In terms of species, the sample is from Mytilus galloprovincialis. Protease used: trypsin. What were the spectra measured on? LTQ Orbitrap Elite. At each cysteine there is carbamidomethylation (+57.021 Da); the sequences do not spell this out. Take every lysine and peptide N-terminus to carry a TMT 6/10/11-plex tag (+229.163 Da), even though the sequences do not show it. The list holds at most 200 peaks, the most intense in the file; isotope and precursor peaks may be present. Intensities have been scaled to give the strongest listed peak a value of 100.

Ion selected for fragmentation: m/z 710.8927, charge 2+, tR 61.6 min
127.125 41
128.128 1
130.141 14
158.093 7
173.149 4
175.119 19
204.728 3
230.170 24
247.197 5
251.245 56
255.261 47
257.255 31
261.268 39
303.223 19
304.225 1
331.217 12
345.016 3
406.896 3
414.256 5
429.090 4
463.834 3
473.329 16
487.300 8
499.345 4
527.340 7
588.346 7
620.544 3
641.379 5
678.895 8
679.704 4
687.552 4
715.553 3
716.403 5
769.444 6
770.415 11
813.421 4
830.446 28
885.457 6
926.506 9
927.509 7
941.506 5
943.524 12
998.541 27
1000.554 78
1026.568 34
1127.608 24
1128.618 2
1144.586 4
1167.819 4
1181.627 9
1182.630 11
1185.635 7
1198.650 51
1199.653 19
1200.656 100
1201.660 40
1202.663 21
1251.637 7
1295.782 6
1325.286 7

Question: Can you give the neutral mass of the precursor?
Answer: With 1.00728 as the proton mass, (m/z − 1.00728) × 2 = 1419.771 Da.

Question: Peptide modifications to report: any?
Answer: Yep: oxidation on M2.

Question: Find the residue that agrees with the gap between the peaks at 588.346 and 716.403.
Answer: Observed difference: 128.057. Matching residue: glutamine (Q). Residue mass: 128.059.

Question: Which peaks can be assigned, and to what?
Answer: 175.119 y1; 487.300 y5; 588.346 y6; 716.403 y7; 830.446 y8; 943.524 y9; 331.217 b1; 158.093 y1-NH3; 813.421 y8-NH3; 926.506 y9-NH3; 1026.568 y10-CH4SO; 414.256 b2-CH4SO; 527.340 b3-CH4SO; 641.379 b4-CH4SO; 769.444 b5-CH4SO; 927.509 b7-CH4SO; 998.541 b8-CH4SO; 303.223 a1; 678.895 precursor-CH4SO 2+; 230.170 cleaved tag; 127.125 reporter; 128.128 reporter; 130.141 reporter; 304.225 a1 iso1

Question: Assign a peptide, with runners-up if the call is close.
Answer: TM(ox)INQTGAIAR (very high)

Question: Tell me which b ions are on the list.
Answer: b1.

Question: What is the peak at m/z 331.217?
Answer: The peak at m/z 331.217 is b1: the first residue (T), charge 1+.